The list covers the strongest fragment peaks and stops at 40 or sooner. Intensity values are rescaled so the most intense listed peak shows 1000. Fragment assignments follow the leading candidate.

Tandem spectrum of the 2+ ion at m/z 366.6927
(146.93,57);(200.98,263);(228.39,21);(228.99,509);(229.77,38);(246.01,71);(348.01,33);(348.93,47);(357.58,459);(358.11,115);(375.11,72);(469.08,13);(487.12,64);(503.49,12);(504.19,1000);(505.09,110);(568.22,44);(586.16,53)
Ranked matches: unassigned
Measured neutral mass: 731.371 Da

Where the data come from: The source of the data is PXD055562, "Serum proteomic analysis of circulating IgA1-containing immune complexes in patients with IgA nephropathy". Taxonomy: Homo sapiens. The digesting enzyme was trypsin. What were the spectra measured on? LTQ Orbitrap Velos. Fragments were measured at unit resolution, so match them within 0.5 m/z.